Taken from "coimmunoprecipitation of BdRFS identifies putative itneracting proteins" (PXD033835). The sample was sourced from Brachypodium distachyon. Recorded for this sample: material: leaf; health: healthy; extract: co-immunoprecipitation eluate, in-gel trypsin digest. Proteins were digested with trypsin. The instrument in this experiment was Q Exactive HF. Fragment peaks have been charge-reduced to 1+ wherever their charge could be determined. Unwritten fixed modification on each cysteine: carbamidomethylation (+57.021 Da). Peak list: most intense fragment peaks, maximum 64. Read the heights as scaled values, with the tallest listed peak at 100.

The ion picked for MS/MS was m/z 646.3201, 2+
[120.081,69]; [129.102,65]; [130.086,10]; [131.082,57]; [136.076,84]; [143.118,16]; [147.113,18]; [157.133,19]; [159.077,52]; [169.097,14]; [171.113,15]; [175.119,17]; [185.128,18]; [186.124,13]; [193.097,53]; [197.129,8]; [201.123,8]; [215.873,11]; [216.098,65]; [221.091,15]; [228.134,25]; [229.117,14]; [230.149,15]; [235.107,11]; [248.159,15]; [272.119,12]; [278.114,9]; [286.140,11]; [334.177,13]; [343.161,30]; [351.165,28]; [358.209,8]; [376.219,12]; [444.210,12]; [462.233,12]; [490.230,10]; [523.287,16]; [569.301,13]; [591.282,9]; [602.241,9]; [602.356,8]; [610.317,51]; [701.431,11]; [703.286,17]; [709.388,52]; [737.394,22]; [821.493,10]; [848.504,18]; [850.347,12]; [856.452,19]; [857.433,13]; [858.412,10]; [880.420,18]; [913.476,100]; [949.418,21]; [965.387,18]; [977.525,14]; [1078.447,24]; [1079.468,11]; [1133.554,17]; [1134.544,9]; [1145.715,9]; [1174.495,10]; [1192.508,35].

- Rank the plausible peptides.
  {"SAGYGFVSFQTK": 0.99}

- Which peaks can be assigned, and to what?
  y1 at 147.113 | y2 at 248.159 | y3 at 376.219 | y4 at 523.287 | y5 at 610.317 | y6 at 709.388 | y7 at 856.452 | y8 at 913.476 | y10 at 1133.554 | b2 at 159.077 | b3 at 216.098 | y1-H2O at 129.102 | y1-NH3 at 130.086 | y2-H2O at 230.149 | y3-H2O at 358.209 | a2 at 131.082 | int GY-CO at 193.097 | int GY at 221.091 | int SF at 235.107 | int GYG at 278.114 | int FVS at 334.177 | int VSFQ at 462.233 | Imm-F at 120.081 | Imm-Y at 136.076

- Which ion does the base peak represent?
  The ion observed at m/z 913.476 is y8. It represents the last 8 residues (GFVSFQTK), charge 1+.

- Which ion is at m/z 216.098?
  You are looking at b3 at m/z 216.098, which corresponds to the first 3 residues (SAG), charge 1+.

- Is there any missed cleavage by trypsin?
  The peptide contains none.